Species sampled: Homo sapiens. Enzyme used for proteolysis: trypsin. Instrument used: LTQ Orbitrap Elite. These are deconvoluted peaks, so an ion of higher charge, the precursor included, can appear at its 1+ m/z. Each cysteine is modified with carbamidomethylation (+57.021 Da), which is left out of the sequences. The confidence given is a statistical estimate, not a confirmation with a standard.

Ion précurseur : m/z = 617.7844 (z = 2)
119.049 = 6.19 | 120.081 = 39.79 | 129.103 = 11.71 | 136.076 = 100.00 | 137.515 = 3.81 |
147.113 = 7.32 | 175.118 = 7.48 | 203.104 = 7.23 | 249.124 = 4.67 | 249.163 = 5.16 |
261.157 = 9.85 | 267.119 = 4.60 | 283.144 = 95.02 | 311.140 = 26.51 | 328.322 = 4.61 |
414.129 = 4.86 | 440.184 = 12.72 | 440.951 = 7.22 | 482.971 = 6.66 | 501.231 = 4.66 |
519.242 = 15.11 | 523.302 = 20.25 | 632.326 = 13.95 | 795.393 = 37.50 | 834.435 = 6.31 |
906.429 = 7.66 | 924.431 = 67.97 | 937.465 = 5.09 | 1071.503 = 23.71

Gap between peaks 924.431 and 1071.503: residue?
The spacing of 147.072 matches phenylalanine (F), whose residue mass is 147.068.

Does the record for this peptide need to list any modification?
None to report.

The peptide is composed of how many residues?
Residue count: 9.

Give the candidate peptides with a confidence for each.
YFEYIEENK [confident, 99%]

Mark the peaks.
136.076 (imm Y), 283.144 (a2), 924.431 (y7), 120.081 (imm F), 795.393 (y6), 311.140 (b2), 1071.503 (y8), 519.242 (y4), 632.326 (y5), 440.184 (b3), 129.103 (y1-H2O), 261.157 (y2), 906.429 (y7-H2O), 147.113 (y1), 501.231 (y4-H2O)